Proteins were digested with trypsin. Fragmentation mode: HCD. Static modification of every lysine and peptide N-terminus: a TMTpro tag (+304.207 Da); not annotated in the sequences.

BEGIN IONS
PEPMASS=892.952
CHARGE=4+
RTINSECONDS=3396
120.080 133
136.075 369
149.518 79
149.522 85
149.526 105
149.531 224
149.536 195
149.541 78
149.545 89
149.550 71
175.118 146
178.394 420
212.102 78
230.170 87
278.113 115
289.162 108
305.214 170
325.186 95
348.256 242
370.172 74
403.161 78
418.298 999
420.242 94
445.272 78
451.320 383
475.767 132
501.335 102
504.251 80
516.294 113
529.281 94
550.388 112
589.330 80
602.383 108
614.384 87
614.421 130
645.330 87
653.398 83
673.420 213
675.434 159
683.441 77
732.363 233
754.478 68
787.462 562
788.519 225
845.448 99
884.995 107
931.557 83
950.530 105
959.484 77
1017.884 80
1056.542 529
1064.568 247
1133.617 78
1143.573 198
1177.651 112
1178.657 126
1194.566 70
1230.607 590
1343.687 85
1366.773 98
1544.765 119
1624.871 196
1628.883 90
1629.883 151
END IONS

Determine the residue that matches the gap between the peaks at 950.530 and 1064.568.
Measured gap 114.038 versus residue mass 114.043: a match to asparagine (N).

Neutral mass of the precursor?
The calculation (m/z − 1.00728) × 4 returns 3567.779 Da.

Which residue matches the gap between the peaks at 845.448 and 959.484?
The gap is 114.036, which matches asparagine (N), residue mass 114.043.

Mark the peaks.
* 120.080 = Imm-F
* 136.075 = Imm-Y
* 175.118 = y1
* 212.102 = internal-PN
* 278.113 = internal-NY
* 289.162 = y2
* 305.214 = cleaved tag
* 325.186 = internal-PNL
* 370.172 = internal-PSAN
* 418.298 = b1
* 602.383 = b3
* 645.330 = y5
* 673.420 = b4
* 732.363 = y6
* 787.462 = b5
* 845.448 = y7
* 950.530 = b6
* 959.484 = y8
* 1056.542 = y9
* 1064.568 = b7
* 1143.573 = y10
* 1177.651 = b8
* 1178.657 = b8 iso1
* 1230.607 = y11
* 1343.687 = y12
* 1544.765 = y14

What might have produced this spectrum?
IPSANYNISNQQSGFVNSISSPNLSNLENR [0.99]

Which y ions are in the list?
y1, y2, y5, y6, y7, y8, y9, y10, y11, y12 and y14.

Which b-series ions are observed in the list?
b1, b3, b4, b5, b6, b7 and b8.

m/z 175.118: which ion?
Ion: y1. m/z: 175.118. Corresponds to the last residue (R), charge 1+.